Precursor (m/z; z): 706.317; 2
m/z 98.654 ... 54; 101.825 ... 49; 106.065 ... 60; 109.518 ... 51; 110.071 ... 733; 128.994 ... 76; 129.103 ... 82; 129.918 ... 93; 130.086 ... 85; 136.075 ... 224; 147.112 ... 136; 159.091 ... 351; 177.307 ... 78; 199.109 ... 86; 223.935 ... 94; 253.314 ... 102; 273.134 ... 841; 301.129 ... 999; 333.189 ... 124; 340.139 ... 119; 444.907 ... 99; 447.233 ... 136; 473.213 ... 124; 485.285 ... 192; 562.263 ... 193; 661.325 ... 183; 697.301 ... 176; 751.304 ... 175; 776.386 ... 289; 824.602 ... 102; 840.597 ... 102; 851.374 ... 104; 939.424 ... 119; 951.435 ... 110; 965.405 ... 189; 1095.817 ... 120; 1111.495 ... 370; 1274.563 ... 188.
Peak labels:
ion	m/z
y1 +K	147.112
y2 +W	333.189
y3 +N	447.233
y4 +D	562.263
y5 +V	661.325
y7 +YD	939.424
y9 +TA	1111.495
y10 +Y	1274.563
b2 +HY	301.129
b4 +TA	473.213
b6 +YD	751.304
b8 +VD	965.405
y1-H2O	129.103
y1-NH3	130.086
a2	273.134
precursor-H2O^2	697.301
immonium H	110.071
immonium Y	136.075
immonium W	159.091
Best match: HYTAYDVDNWK
Est. probability: 99%
Chemical formula: C65H86N16O20
Calculated mass: 1410.6204 Da
Backbone bonds with an ion: 8 of 10
Residues the ladder does not order: T3-A4, Y5-D6

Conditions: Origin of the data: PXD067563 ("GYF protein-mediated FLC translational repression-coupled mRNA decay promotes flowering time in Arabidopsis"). Species of origin: Arabidopsis thaliana. Sample conditions: material: seedlings; time: 1 week old; genotype: gyf-1 complemented with pGYF1-GYF1-GFP; treatment: GFP-Trap pull-down; extract: GFP-Trap immunoprecipitate, on-bead digest. Digestion protease: trypsin. Setup: Orbitrap Eclipse, HCD.